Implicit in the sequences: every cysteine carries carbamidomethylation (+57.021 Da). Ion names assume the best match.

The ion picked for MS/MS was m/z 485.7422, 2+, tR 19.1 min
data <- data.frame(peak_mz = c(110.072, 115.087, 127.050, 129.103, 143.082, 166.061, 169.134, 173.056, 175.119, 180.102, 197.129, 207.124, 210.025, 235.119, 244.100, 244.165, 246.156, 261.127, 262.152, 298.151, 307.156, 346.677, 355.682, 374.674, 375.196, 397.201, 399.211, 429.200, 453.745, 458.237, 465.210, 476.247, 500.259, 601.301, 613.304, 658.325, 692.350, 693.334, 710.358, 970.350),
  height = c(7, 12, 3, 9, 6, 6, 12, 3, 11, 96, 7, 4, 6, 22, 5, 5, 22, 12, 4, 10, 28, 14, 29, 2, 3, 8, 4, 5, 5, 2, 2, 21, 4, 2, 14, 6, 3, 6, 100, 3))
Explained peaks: 110.072 [H immonium], 175.119 [y1], 197.129 [b2-CH4SO], 207.124 [internal-PH-CO], 235.119 [internal-PH], 246.156 [y2], 261.127 [b2], 298.151 [y5-H2O^2], 307.156 [y5^2], 346.677 [y6-H2O^2], 355.682 [y6^2], 375.196 [y3], 397.201 [y7-CH4SO^2], 429.200 [y7^2], 453.745 [prec-CH4SO^2], 458.237 [y4-H2O], 465.210 [internal-PHTE], 476.247 [y4], 613.304 [y5], 692.350 [y6-H2O], 693.334 [y6-NH3], 710.358 [y6]
Suggested sequence: IM(+15.99)PHTEAR (secure, 99%)
Calculated monoisotopic mass: 969.4702 Da
Mass error: -0.4 ppm
Intensity explained: 64%
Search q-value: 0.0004
Neutral mass: 969.470 Da

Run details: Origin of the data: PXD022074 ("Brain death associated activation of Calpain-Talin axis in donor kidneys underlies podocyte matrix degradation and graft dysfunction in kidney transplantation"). Biological source: Homo sapiens. Sample details: run type: fraction series; material: kidney cortex biopsy, pooled; fraction: gel slice 12. For digestion, trypsin was used. MS used: Q Exactive HF.